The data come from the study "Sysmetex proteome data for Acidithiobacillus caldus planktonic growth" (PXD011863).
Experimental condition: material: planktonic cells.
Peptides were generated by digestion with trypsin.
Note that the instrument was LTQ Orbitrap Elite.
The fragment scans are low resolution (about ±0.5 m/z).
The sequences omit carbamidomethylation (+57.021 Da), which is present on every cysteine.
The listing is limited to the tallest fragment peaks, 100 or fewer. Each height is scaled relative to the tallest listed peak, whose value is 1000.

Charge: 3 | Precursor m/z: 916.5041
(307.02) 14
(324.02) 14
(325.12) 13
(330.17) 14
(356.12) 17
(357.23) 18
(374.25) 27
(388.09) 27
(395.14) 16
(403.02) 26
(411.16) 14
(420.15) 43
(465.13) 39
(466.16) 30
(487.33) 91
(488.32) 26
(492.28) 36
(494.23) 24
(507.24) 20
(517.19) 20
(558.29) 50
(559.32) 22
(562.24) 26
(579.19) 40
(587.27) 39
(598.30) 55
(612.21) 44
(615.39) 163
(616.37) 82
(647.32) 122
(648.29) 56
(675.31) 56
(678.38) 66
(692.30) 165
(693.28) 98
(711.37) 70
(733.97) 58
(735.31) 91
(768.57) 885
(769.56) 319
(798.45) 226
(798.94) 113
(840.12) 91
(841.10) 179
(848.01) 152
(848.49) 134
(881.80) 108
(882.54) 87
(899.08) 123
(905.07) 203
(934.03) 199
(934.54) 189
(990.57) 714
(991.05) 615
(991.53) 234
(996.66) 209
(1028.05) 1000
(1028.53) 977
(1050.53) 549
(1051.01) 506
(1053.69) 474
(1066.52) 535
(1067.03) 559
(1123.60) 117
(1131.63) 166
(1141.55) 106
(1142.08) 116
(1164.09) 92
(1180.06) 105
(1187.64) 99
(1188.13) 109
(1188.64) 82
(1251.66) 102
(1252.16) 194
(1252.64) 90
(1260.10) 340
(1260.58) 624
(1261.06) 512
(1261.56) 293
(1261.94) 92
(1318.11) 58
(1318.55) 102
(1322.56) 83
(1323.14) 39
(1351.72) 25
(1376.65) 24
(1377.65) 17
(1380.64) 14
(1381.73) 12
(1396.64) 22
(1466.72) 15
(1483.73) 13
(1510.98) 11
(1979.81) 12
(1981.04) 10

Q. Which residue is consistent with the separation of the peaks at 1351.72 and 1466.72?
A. It works out to 115.00, which fits aspartate (D) (residue mass 115.03).

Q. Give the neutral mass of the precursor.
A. Applying (m/z − 1.00728) × 3 yields 2746.490 Da.

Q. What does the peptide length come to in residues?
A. Its length is 27 residues.

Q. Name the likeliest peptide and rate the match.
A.
  IGLAEAAHGGTLFLDEVGDIPLALQVK: 95%

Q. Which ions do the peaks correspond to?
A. 374.25 = y3, 487.33 = y4, 488.32 = y4+i, 558.29 = y5, 559.32 = y5+i, 598.30 = a7, 733.97 = b15^2, 768.57 = y7, 769.56 = y7+i, 798.45 = b16^2, 848.01 = b17^2, 881.80 = y8, 934.03 = b19^2, 990.57 = b20^2, 996.66 = y9, 1053.69 = y10, 1123.60 = y22-H2O^2, 1187.64 = b24^2, 1252.16 = b25^2, 1318.11 = y26^2, 1351.72 = b14, 1396.64 = y13, 1466.72 = b15

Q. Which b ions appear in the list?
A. b14, b15, b16, b17, b19, b20, b24 and b25.